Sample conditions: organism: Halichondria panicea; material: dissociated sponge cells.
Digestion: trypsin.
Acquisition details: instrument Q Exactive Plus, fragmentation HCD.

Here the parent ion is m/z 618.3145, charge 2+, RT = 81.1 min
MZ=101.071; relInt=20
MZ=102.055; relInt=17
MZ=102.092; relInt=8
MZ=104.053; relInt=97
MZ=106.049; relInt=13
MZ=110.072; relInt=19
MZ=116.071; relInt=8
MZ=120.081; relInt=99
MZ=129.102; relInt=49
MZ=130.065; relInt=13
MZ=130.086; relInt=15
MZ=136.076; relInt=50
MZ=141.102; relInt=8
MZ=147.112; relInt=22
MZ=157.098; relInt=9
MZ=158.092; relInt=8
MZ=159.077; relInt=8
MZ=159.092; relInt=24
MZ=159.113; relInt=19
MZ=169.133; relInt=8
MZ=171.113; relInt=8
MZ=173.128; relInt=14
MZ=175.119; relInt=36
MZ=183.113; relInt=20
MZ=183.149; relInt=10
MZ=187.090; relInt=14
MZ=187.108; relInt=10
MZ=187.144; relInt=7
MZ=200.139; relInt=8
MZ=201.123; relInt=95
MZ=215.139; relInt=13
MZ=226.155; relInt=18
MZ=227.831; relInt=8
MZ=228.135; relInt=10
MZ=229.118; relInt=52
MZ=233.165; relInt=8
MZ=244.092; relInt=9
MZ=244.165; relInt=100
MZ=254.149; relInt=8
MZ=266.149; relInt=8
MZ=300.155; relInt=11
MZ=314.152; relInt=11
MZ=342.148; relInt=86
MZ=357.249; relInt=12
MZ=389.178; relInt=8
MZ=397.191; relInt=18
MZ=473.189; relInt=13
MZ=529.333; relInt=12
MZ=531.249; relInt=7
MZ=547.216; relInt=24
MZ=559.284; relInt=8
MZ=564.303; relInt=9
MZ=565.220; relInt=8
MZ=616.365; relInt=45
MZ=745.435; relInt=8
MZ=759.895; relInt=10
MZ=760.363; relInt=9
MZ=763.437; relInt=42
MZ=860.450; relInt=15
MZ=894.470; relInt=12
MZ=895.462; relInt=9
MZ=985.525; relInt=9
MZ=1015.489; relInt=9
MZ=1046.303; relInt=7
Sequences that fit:
- [-17.0265]-QVMMFSATLPK [high]
Mods: cyclisation to pyroglutamate on the N-terminus; Precursor mass error: +4.4 ppm; Bonds covered: 7 of 10; Neutral mass: 1234.614 Da; Order taken from the database: Q1-M3, A7-T8
Explained peaks: immonium Q at 101.07, immonium M at 104.05, immonium F at 120.08, y1-H2O+ at 129.10, y1-NH3+ at 130.09, y1+ at 147.11, internal SA at 159.08, a2+ at 183.11, internal TL-CO at 187.14, internal TL at 215.14, y2-H2O+ at 226.16, y2+ at 244.17, a3+ at 314.15, b3+ at 342.15, y3+ at 357.25, b4+ at 473.19, y5+ at 529.33, y6+ at 616.37, y7+ at 763.44, y8+ at 894.47